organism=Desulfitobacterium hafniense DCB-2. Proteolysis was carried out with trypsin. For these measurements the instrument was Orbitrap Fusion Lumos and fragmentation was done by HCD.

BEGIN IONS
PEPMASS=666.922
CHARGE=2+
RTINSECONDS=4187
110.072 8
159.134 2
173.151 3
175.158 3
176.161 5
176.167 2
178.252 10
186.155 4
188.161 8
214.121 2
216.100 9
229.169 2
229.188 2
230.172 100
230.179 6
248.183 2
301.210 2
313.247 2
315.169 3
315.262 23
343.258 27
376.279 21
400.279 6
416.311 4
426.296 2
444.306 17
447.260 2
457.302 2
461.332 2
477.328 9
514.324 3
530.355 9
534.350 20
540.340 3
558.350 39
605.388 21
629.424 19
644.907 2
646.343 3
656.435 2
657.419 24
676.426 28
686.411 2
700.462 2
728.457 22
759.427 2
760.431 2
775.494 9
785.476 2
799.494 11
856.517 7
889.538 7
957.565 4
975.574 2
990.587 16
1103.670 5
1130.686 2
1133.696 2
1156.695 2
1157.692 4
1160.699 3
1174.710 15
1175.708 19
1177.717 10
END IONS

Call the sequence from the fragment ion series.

Precursor at m/z 666.922 and 2+, hence neutral mass 1331.829 Da.

The y series is read from the C-terminus and starts from water plus a proton (19.018):
y1 376.279: +357.261 = K(+229.16)
y2 477.328: +101.049 = T
y3 534.350: +57.022 = G
y4 605.388: +71.038 = A
y5 676.426: +71.038 = A
y6 775.494: +99.068 = V
y7 889.538: +114.044 = N
y8 990.587: +101.049 = T
From the final y ion to the whole peptide (MH+): 342.25 = L/I with the terminal +229.16

b ladder from the N-terminus, baseline proton = 1.007:
b1 343.258: +342.251 = L/I with the terminal +229.16
b2 444.306: +101.048 = T
b3 558.350: +114.044 = N
b4 657.419: +99.069 = V
b5 728.457: +71.038 = A
b6 799.494: +71.037 = A
b7 856.517: +57.023 = G
b8 957.565: +101.048 = T
Delta (MH+ - H2O - last b): 357.26 = K(+229.16)

We match the spectrum to [TMT6plex]-LTNVAAGTK[TMT6plex], calculated mass 1331.818 Da. The masses do not tell L from I, so that choice is not read from the ladders.

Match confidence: confident
Peak assignments: y1+ at 376.28, y2+ at 477.33, y3+ at 534.35, y4+ at 605.39, y5+ at 676.43, y6+ at 775.49, y7+ at 889.54, y8+ at 990.59, b1+ at 343.26, b2+ at 444.31, b3+ at 558.35, b4+ at 657.42, b5+ at 728.46, b6+ at 799.49, b7+ at 856.52, b8+ at 957.57, b2-H2O+ at 426.30, b3-H2O+ at 540.34, a1+ at 315.26, a2+ at 416.31, a3+ at 530.36, a4+ at 629.42, a5+ at 700.46, NV internal at 214.12, TN internal at 216.10, TNV internal at 315.17, cleaved tag at 230.17